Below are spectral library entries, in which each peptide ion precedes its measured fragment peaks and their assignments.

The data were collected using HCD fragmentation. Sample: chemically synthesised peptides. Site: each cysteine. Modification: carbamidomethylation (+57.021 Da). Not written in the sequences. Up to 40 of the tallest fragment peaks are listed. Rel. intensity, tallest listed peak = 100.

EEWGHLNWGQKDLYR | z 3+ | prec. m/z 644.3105
- 110.071 ... 34 "immonium H"
- 129.066 ... 6
- 129.102 ... 23
- 130.065 ... 26
- 136.076 ... 10 "immonium Y"
- 159.092 ... 100 "immonium W"
- 167.094 ... 9 "GH-CO internal"
- 175.119 ... 24 "y1"
- 178.061 ... 6
- 195.089 ... 28 "GH internal"
- 213.087 ... 9
- 223.155 ... 10 "HL-CO internal"
- 231.097 ... 28 "a2"
- 240.134 ... 5
- 241.081 ... 12 "b2-H2O"
- 251.149 ... 11 "HL internal"
- 259.092 ... 9 "b2"
- 308.171 ... 13 "GHL internal"
- 321.155 ... 7 "y2-NH3"
- 338.181 ... 10 "y2"
- 381.166 ... 16 "WGH internal"
- 422.214 ... 6 "GHLN internal"
- 451.266 ... 46 "y3"
- 566.293 ... 37 "y4"
- 590.296 ... 6 "y9^2"
- 593.244 ... 11
- 608.294 ... 7
- 621.238 ... 13 "b5-H2O"
- 646.840 ... 7 "y10^2"
- 694.387 ... 25 "y5"
- 715.370 ... 5 "y11^2"
- 743.880 ... 8 "y12^2"
- 822.446 ... 10 "y6"
- 848.363 ... 7 "b7-H2O"
- 862.441 ... 7 "y7-NH3"
- 879.466 ... 30 "y7"
- 1065.546 ... 13 "y8"
- 1162.562 ... 6 "y9-NH3"
- 1179.588 ... 19 "y9"
- 1292.679 ... 11 "y10"
Confidence: 99%

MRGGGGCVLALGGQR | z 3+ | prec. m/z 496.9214
- 120.081 ... 5
- 129.102 ... 8
- 133.043 ... 5 "immonium C(cam)"
- 157.133 ... 10 "LA-CO internal"
- 175.119 ... 12 "y1"
- 185.128 ... 7 "LA internal"
- 199.180 ... 6
- 265.656 ... 4 "y5^2"
- 267.134 ... 8
- 293.131 ... 4
- 324.638 ... 9
- 338.636 ... 11 "b7^2"
- 342.666 ... 8
- 360.198 ... 13 "y3"
- 374.173 ... 10
- 388.170 ... 10 "b8^2"
- 400.193 ... 8 "y4-NH3"
- 417.220 ... 100 "y4"
- 444.711 ... 5 "b9^2"
- 470.789 ... 5
- 513.279 ... 4 "y5-NH3"
- 514.306 ... 4
- 516.234 ... 8 "b6"
- 530.304 ... 65 "y5"
- 533.261 ... 6
- 536.789 ... 4
- 584.317 ... 4 "y6-NH3"
- 585.254 ... 24
- 587.839 ... 8
- 601.341 ... 88 "y6"
- 645.354 ... 11
- 648.268 ... 9 "a7"
- 676.264 ... 50 "b7"
- 714.426 ... 31 "y7"
- 747.338 ... 33 "a8"
- 775.333 ... 64 "b8"
- 860.418 ... 6 "a9"
- 888.418 ... 9 "b9"
- 931.459 ... 6 "a10"
- 959.455 ... 16 "b10"
Confidence: 99%

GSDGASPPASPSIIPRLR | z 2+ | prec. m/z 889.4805
- 129.101 ... 5
- 175.118 ... 11 "y1"
- 353.181 ... 5 "ASPP internal"
- 524.331 ... 3 "y4-NH3"
- 541.354 ... 5 "y4"
- 622.372 ... 3
- 637.408 ... 3 "y5-NH3"
- 643.391 ... 3 "y12-H2O^2"
- 643.883 ... 27 "y12-NH3^2"
- 652.395 ... 50 "y12^2"
- 654.440 ... 3 "y5"
- 695.911 ... 12 "y13^2"
- 750.943 ... 3 "y15-H2O^2"
- 751.442 ... 3 "y15-H2O^2 13C"
- 759.940 ... 100 "y15^2"
- 760.605 ... 3
- 817.452 ... 6 "y16^2"
- 827.354 ... 3 "b10"
- 836.392 ... 3
- 856.959 ... 2
- 857.440 ... 10
- 857.927 ... 8
- 858.396 ... 3
- 867.952 ... 3
- 871.437 ... 5
- 871.959 ... 8
- 872.472 ... 7
- 874.473 ... 10
- 880.478 ... 28 "parent-H2O^2"
- 934.586 ... 7 "y8-NH3"
- 951.608 ... 11 "y8"
- 1021.631 ... 3
- 1038.654 ... 3
- 1189.713 ... 3 "y11-NH3"
- 1206.732 ... 6 "y11"
- 1286.764 ... 8 "y12-NH3"
- 1303.779 ... 8 "y12"
- 1575.837 ... 3 "a17"
- 1603.835 ... 4 "b17"
- 1604.805 ... 2
Confidence: 99%

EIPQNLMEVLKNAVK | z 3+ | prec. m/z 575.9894
- 120.081 ... 6
- 129.066 ... 5
- 129.102 ... 15 "y1-H2O"
- 130.086 ... 7 "y1-NH3"
- 147.113 ... 13 "y1"
- 189.127 ... 6
- 197.128 ... 17
- 199.144 ... 8
- 205.122 ... 7
- 213.159 ... 5 "VL internal"
- 215.139 ... 71 "a2"
- 217.133 ... 5
- 226.118 ... 20 "PQ internal"
- 243.134 ... 9 "b2"
- 312.228 ... 12
- 340.160 ... 10 "PQN internal"
- 425.251 ... 5
- 431.261 ... 7 "y4"
- 453.244 ... 15 "IPQN internal"
- 489.606 ... 16
- 495.281 ... 100 "y13^3"
- 559.357 ... 11 "y5"
- 584.291 ... 5
- 621.301 ... 11
- 629.860 ... 18 "y11^2"
- 672.439 ... 12 "y6"
- 684.884 ... 5 "y12-H2O^2"
- 685.382 ... 12 "y12-NH3^2"
- 693.893 ... 14 "y12^2"
- 713.327 ... 9 "PQNLME internal"
- 724.894 ... 6
- 736.938 ... 11
- 737.442 ... 11
- 742.417 ... 68 "y13^2"
- 771.509 ... 8 "y7"
- 812.394 ... 6
- 900.549 ... 9 "y8"
- 1031.590 ... 11 "y9"
- 1258.705 ... 8
- 1259.726 ... 5
Confidence: 99%

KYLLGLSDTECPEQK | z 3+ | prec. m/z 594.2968
- 110.071 ... 15
- 120.081 ... 23
- 129.066 ... 10
- 129.102 ... 87 "y1-H2O"
- 130.086 ... 19 "y1-NH3"
- 133.043 ... 27 "immonium C(cam)"
- 136.076 ... 29 "immonium Y"
- 143.118 ... 11 "LG-CO internal"
- 147.113 ... 26 "y1"
- 171.113 ... 14 "LG internal"
- 175.119 ... 21
- 197.164 ... 14
- 199.107 ... 11 "PE-CO internal"
- 199.180 ... 11 "LL-CO internal"
- 203.102 ... 9
- 227.102 ... 24 "PE internal"
- 227.175 ... 9 "LL internal"
- 240.133 ... 15
- 244.164 ... 9
- 251.135 ... 10 "y4^2"
- 257.161 ... 23 "y2-H2O"
- 258.144 ... 39 "y2-NH3"
- 275.170 ... 29 "y2"
- 284.196 ... 11 "LLG internal"
- 286.104 ... 11
- 355.160 ... 29 "PEQ internal"
- 386.203 ... 16 "y3-H2O"
- 387.132 ... 16 "ECP internal"
- 387.240 ... 13 "b3-H2O"
- 405.251 ... 16 "b3"
- 484.240 ... 12 "y4-NH3"
- 501.266 ... 100 "y4"
- 518.335 ... 19 "b4"
- 575.355 ... 40 "b5"
- 644.270 ... 17 "y5-NH3"
- 661.294 ... 45 "y5"
- 662.289 ... 11
- 688.438 ... 26 "b6"
- 790.339 ... 18 "y6"
- 890.495 ... 13 "b8"
Confidence: 99%